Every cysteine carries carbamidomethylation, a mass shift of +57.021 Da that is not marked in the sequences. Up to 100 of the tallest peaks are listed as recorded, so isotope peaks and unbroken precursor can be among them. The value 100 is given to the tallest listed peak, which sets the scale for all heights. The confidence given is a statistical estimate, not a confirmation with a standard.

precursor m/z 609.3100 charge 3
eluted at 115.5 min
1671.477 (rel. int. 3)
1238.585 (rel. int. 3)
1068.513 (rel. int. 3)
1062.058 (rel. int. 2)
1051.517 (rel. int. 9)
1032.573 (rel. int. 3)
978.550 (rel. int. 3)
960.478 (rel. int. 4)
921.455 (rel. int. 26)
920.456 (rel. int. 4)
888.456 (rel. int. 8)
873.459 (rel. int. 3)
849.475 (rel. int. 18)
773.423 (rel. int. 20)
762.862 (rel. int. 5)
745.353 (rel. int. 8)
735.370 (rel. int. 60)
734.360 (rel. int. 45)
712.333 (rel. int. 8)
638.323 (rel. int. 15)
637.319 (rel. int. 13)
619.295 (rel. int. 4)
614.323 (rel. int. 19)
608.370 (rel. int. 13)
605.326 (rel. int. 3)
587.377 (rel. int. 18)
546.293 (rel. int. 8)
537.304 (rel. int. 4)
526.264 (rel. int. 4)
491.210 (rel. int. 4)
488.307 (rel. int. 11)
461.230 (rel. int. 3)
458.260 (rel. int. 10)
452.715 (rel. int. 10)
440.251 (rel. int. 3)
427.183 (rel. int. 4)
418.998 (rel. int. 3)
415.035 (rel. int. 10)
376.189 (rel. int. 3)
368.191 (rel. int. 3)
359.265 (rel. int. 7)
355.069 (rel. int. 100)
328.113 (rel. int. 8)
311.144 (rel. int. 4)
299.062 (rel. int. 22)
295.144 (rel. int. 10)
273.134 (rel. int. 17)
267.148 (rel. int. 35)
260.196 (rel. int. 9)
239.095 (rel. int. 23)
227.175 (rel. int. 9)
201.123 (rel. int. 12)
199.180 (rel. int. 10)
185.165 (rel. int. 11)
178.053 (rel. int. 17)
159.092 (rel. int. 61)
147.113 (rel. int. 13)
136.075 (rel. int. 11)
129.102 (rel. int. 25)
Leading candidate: SEKIFEDQDFVEVLK
Probability: 99%
Modifications: none; Elemental formula: C83H128N18O28; Precursor mass error: -3.5 ppm; Matched intensity: 20%; Cleavages seen: 9 of 14; Protein match: Glutathione S-transferase kappa 1 (gstk-1, Q09652); Position in protein: 129-143; Neutral mass: 1824.908 Da
Labelled peaks:
  129.102 y1-H2O
  147.113 y1
  260.196 y2
  359.265 y3
  440.251 b4-H2O
  458.260 b4
  488.307 y4
  587.377 y5
  605.326 b5
  734.360 b6
  849.475 y7

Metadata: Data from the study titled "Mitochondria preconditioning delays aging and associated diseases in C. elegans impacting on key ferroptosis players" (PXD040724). The sample originates from Caenorhabditis elegans. The sample: material: whole worms; extract: tryptic digest of worm lysate. Proteins were subjected to digestion with trypsin. Recorded on Q Exactive.